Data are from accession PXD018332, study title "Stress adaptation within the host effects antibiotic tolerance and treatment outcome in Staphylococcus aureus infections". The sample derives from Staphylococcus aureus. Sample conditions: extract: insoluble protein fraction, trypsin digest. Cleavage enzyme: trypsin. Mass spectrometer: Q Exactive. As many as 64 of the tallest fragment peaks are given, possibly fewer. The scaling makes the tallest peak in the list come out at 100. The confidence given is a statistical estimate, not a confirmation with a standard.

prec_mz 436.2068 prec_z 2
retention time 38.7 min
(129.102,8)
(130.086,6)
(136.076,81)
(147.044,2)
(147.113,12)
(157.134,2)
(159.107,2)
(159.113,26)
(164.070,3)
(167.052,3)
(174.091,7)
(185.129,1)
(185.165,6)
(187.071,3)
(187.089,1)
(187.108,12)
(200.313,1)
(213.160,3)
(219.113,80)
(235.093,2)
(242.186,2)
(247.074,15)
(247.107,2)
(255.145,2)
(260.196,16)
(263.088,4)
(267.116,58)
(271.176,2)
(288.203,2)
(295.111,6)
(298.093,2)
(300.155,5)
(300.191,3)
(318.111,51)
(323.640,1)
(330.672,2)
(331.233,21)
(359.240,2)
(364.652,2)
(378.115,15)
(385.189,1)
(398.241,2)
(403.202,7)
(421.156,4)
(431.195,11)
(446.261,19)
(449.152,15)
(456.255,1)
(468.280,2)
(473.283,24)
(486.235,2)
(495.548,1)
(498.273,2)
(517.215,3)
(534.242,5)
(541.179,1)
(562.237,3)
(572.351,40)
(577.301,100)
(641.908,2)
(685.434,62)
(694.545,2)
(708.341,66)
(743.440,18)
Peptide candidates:
- YMMDALK [very strong]
Intensity explained: 60%
Bond coverage: 6 of 6
Neutral mass: 870.399 Da
Labelled peaks:
(129.102,8) <y(1)-H2O>
(130.086,6) <y(1)-NH3>
(136.076,81) <imm Y>
(147.044,2) <n/a>
(147.113,12) <y(1)>
(157.134,2) <int(AL-CO)>
(159.107,2) <n/a>
(159.113,26) <n/a>
(164.070,3) <n/a>
(167.052,3) <n/a>
(174.091,7) <n/a>
(185.129,1) <int(AL)>
(185.165,6) <n/a>
(187.071,3) <int(DA)>
(187.089,1) <n/a>
(187.108,12) <n/a>
(200.313,1) <n/a>
(213.160,3) <n/a>
(219.113,80) <n/a>
(235.093,2) <int(MM-CO)>
(242.186,2) <y(2)-H2O>
(247.074,15) <int(MD)>
(247.107,2) <n/a>
(255.145,2) <n/a>
(260.196,16) <y(2)>
(263.088,4) <int(MM)>
(267.116,58) <a(2)>
(271.176,2) <n/a>
(288.203,2) <n/a>
(295.111,6) <b(2)>
(298.093,2) <n/a>
(300.155,5) <int(DAL)>
(300.191,3) <n/a>
(318.111,51) <int(MDA)>
(323.640,1) <n/a>
(330.672,2) <n/a>
(331.233,21) <y(3)>
(359.240,2) <n/a>
(364.652,2) <n/a>
(378.115,15) <int(MMD)>
(385.189,1) <n/a>
(398.241,2) <n/a>
(403.202,7) <n/a>
(421.156,4) <n/a>
(431.195,11) <int(MDAL)>
(446.261,19) <y(4)>
(449.152,15) <int(MMDA)>
(456.255,1) <n/a>
(468.280,2) <n/a>
(473.283,24) <n/a>
(486.235,2) <n/a>
(495.548,1) <n/a>
(498.273,2) <n/a>
(517.215,3) <n/a>
(534.242,5) <n/a>
(541.179,1) <b(4)>
(562.237,3) <n/a>
(572.351,40) <n/a>
(577.301,100) <y(5)>
(641.908,2) <n/a>
(685.434,62) <n/a>
(694.545,2) <n/a>
(708.341,66) <y(6)>
(743.440,18) <n/a>